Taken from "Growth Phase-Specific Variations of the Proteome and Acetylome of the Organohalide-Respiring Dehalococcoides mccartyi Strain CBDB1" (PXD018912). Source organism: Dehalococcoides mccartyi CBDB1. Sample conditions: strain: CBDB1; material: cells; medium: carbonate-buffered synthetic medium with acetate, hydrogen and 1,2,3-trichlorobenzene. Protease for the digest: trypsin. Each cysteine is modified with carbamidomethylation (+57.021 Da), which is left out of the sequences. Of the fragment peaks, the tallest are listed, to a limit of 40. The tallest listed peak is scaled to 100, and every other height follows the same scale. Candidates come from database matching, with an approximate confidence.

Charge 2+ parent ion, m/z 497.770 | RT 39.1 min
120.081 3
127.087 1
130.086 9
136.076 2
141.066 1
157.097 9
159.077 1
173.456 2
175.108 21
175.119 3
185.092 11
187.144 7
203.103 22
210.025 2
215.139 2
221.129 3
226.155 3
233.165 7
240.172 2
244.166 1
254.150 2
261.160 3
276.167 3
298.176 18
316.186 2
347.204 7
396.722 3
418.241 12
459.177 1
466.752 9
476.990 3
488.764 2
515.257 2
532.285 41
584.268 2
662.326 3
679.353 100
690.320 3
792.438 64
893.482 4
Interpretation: TTIFNAATR (high, 99%)
Chemical formula: C43H71N13O14; Intensity explained: 86%; Bond coverage: 8 of 8; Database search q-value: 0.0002; Observed mass: 993.525 Da; Order not shown by the fragments: none
What each peak is:
* 120.08 = immonium F
* 175.11 = a2
* 175.12 = y1
* 185.09 = b2-H2O
* 187.14 = internal TI-CO
* 203.10 = b2
* 215.14 = internal TI
* 233.17 = internal IF-CO
* 261.16 = internal IF
* 276.17 = y2
* 298.18 = b3-H2O
* 316.19 = b3
* 347.20 = y3
* 396.72 = y7(2+)
* 418.24 = y4
* 488.76 = precursor-H2O(2+)
* 515.26 = y5-NH3
* 532.29 = y5
* 662.33 = y6-NH3
* 679.35 = y6
* 792.44 = y7
* 893.48 = y8